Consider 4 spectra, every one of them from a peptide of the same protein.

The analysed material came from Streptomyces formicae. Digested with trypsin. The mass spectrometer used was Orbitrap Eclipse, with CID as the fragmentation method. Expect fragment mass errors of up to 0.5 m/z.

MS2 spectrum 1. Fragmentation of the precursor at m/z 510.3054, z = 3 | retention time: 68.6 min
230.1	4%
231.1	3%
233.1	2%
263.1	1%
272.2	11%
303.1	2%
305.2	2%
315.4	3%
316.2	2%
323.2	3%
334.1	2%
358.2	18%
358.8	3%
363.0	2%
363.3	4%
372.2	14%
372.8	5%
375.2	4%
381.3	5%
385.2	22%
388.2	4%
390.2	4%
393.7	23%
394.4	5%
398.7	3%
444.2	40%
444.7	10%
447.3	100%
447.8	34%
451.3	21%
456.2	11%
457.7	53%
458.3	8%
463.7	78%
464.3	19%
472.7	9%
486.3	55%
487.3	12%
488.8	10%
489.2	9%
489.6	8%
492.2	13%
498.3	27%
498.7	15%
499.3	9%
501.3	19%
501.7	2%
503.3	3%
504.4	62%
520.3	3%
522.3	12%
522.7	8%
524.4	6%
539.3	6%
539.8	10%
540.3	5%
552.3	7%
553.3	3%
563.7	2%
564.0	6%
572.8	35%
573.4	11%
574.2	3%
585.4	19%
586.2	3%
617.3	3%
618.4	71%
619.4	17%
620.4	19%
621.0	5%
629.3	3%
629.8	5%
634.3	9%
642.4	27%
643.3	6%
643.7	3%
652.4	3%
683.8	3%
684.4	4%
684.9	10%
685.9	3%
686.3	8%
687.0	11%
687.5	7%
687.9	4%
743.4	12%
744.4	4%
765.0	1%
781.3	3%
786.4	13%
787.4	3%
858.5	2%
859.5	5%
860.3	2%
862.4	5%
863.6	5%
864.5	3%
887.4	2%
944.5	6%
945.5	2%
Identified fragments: 447.3 = y9-H2O++ | 463.7 = b7-H2O++ | 618.4 = b3 | 504.4 = parent-H2O+++ | 486.3 = y4 | 444.2 = b6++ | 572.8 = b9++ | 642.4 = y6 | 385.2 = y3 | 620.4 = b10-H2O++ | 585.4 = y5 | 619.4 = b3 iso1 | 372.2 = y7++ | 786.4 = b5 | 487.3 = y4 iso1 | 743.4 = y7 | 522.3 = b8++ | 456.2 = y9++ | 272.2 = y2 | 472.7 = b7++ | 944.5 = b7 | 643.3 = y6 iso1 | 744.4 = y7 iso1 | 503.3 = b2 | 586.2 = y5 iso1 | 787.4 = b5 iso1 | 945.5 = b7 iso1
Hits:
  [TMTpro]-VVDPATGVTLPR	confident, 99%

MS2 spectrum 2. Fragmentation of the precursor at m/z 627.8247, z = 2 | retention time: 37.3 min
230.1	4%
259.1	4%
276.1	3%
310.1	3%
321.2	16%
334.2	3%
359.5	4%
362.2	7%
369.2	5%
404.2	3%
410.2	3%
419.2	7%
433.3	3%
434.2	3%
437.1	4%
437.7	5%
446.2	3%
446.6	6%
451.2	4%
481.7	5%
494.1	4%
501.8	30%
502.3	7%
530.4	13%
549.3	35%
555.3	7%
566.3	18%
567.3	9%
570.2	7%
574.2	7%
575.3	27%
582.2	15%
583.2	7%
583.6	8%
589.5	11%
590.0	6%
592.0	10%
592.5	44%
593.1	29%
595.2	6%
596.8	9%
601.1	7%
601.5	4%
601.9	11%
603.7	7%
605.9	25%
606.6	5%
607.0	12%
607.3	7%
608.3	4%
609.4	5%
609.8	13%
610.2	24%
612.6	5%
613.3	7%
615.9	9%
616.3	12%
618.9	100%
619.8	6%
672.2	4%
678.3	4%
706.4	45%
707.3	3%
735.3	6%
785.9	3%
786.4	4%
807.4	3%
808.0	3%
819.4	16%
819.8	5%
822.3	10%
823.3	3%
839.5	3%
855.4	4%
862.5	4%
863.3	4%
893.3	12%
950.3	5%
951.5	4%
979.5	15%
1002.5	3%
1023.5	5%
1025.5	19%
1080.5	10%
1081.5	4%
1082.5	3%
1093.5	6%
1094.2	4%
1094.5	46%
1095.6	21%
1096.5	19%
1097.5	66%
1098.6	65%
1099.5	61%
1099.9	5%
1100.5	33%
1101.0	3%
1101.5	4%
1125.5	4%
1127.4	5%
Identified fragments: 618.9 = parent-H2O++ | 706.4 = b5 | 549.3 = y4 | 819.4 = b6 | 979.5 = b7 | 893.3 = y8 | 1080.5 = b8 | 822.3 = y7 | 502.3 = b3-H2O | 362.2 = b1 | 419.2 = y3-NH3 | 735.3 = y6 | 1081.5 = b8 iso1 | 433.3 = b2 | 823.3 = y7 iso1 | 276.1 = y2 | 707.3 = b5 iso1 | 334.2 = a1
Hits:
  [TMTpro]-GASGELC[Carbamidomethyl]TR	confident, 99%

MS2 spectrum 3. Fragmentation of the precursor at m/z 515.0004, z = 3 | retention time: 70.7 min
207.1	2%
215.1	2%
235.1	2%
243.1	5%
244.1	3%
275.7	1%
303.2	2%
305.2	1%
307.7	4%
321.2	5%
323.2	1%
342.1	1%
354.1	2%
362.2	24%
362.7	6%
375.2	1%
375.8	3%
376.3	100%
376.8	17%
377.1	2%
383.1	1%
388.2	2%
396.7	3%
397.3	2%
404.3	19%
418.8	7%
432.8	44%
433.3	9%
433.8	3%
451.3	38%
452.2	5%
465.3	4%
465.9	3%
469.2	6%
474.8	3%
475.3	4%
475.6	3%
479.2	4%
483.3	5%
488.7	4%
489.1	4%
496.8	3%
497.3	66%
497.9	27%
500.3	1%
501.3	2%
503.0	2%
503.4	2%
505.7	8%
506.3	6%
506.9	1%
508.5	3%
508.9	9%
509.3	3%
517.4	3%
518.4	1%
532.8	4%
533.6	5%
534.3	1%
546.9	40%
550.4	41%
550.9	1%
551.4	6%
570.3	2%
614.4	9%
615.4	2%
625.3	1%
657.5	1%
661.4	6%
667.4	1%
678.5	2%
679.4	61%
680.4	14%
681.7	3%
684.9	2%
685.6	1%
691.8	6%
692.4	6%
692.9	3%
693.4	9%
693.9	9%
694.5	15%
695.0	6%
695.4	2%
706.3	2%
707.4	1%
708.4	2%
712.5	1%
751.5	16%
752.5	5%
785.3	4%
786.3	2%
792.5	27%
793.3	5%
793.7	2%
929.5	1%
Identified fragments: 376.3 = a1 or b4++ | 497.3 = b6++ | 679.4 = y3 | 432.8 = b5++ | 550.4 = y2 | 546.9 = b7++ | 451.3 = y1 | 792.5 = y4 | 404.3 = b1 | 751.5 = b4 | 680.4 = y3 iso1 | 614.4 = b3 | 508.9 = parent-H2O+++ | 661.4 = y3-H2O | 793.3 = y4 iso1 | 452.2 = y1 iso1 | 752.5 = b4 iso1 | 465.3 = y5++ | 517.4 = b2 | 396.7 = y4++ | 615.4 = b3 iso1 | 518.4 = b2 iso1
Hits:
  [TMTpro]-VLPHIEVK[TMTpro]	confident, 99%

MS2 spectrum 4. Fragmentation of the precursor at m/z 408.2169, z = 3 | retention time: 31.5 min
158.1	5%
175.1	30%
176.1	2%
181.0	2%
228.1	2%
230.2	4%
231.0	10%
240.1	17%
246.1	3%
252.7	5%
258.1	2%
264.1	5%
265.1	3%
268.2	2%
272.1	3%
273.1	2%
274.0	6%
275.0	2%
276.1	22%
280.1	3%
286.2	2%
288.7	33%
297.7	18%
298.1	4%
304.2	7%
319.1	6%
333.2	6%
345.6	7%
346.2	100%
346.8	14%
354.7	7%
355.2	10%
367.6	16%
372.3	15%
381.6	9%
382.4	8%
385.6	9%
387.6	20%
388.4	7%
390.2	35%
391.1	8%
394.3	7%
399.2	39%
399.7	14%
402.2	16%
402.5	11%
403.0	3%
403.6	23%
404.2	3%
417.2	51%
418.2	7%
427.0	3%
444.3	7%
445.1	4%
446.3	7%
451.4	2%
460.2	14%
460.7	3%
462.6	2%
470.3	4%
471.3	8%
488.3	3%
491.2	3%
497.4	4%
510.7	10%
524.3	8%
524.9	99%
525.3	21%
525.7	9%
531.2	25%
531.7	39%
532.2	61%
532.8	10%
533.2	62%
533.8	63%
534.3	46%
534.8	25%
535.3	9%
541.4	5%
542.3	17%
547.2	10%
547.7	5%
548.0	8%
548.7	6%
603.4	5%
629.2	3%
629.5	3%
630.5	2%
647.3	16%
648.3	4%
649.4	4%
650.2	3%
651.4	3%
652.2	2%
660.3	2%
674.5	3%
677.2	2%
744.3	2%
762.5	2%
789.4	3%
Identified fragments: 346.2 = b3++ | 524.9 = b6++ | 532.2 = y4 | 417.2 = y3 | 288.7 = b2++ | 175.1 = y1 | 403.6 = b4++ | 647.3 = y5 | 460.2 = b5++ | 402.5 = parent-H2O+++ | 231.0 = b1++ | 381.6 = y6++ | 304.2 = y2 | 418.2 = y3 iso1 | 648.3 = y5 iso1
Hits:
  [TMTpro]-RDDDLER	confident, 99%

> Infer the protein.
Acetoacetyl-CoA synthetase / Long-chain-fatty-acid--CoA ligase (KY5_6528, A0A291QJ60).

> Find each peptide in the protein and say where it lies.
RDDDLER (357-363), VLPHIEVK (371-378), VVDPATGVTLPR (379-390), GASGELCTR (391-399).

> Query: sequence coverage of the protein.
36 of 549 residues, which is 7%.